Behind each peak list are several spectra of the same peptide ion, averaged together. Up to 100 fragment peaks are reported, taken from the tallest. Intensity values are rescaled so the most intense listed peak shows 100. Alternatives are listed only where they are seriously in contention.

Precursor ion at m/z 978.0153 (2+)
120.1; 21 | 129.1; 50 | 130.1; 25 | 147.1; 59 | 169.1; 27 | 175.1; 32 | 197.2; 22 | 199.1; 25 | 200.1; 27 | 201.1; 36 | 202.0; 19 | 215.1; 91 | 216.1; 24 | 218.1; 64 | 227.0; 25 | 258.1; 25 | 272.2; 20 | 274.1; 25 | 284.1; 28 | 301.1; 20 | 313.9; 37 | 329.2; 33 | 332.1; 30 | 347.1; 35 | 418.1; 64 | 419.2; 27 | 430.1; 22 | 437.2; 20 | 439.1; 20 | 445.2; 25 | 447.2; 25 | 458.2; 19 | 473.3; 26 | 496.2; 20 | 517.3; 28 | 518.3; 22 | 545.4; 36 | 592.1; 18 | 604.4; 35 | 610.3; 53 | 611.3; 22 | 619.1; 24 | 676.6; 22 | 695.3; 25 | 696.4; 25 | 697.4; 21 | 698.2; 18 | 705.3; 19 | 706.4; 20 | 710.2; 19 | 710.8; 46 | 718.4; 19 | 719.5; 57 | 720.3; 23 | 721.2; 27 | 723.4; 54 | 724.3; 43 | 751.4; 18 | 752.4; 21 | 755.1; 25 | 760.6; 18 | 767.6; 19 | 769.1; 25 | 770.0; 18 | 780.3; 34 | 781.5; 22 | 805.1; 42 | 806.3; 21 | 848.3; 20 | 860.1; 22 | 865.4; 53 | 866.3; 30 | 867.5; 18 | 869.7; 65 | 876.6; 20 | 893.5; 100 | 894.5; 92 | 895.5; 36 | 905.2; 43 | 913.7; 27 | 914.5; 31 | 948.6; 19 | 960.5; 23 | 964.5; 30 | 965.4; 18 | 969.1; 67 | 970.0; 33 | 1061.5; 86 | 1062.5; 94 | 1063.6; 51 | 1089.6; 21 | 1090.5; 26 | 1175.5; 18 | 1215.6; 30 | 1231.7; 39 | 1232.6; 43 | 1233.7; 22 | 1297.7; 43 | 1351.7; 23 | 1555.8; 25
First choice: KGGTEHLGLPVFN(+0.98)SVAEAK - 99%
Mods: deamidation on N13
Chemical formula: C87H139N23O28
Monoisotopic mass: 1954.0160 Da
Cleavages seen: 13 of 18
Residues the ladder does not order: K1-E5, P10-V11
Peak labels: 120.1 is imm F, 129.1 is y1-H2O, 147.1 is y1, 169.1 is b2-NH3, 200.1 is y2-H2O, 215.1 is a3, 218.1 is y2, 347.1 is y3, 418.1 is y4, 445.2 is a5, 473.3 is b5, 517.3 is y5, 545.4 is b11 2+, 604.4 is y6, 610.3 is b6, 611.3 is b6 isotope, 695.3 is a7, 705.3 is b7-H2O, 706.4 is b7-NH3, 719.5 is y7, 720.3 is y7 isotope, 723.4 is b7, 752.4 is a8, 780.3 is b8, 805.1 is b16 2+, 893.5 is b9, 905.2 is b18 2+ or y18-H2O 2+, 969.1 is prec-H2O 2+, 1062.5 is y10, 1063.6 is y10 isotope, 1089.6 is b11, 1175.5 is y11, 1232.6 is y12, 1233.7 is y12 isotope, 1351.7 is b13

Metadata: Species: Zea mays. Fragmentation type: HCD. MS2 resolution: low (0.5 m/z tolerance).